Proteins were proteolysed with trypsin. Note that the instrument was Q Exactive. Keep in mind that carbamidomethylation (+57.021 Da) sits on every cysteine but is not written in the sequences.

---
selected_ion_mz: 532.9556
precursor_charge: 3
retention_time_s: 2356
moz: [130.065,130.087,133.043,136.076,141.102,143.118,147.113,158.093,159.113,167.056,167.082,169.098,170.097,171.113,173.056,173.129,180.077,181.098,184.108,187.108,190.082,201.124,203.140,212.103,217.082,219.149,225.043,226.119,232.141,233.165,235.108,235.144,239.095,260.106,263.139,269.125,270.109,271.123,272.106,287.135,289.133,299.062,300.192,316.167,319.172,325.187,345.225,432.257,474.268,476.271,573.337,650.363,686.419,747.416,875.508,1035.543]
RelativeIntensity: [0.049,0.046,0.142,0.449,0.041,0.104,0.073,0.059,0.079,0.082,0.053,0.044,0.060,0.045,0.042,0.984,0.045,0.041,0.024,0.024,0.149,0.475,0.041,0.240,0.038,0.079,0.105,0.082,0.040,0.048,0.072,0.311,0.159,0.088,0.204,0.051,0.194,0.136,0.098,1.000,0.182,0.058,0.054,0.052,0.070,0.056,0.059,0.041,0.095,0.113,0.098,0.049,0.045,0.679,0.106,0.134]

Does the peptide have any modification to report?
No modification to report.

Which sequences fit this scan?
SLVYVCKPAFIGSR
Estimated probability: 0.99

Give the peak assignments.
133.043 = immonium C(cam), 136.076 = immonium Y, 158.093 = y1-NH3, 173.129 = a2, 201.124 = b2, 300.192 = b3, 316.167 = int PAF, 319.172 = y3, 432.257 = y4, 650.363 = y6, 747.416 = y7, 875.508 = y8, 1035.543 = y9

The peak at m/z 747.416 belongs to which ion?
That's y7 at m/z 747.416, in other words the last 7 residues (PAFIGSR), charge 1+.

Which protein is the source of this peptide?
Dickkopf-related protein 3 (DKK3, F6WE78), residues 397 to 410.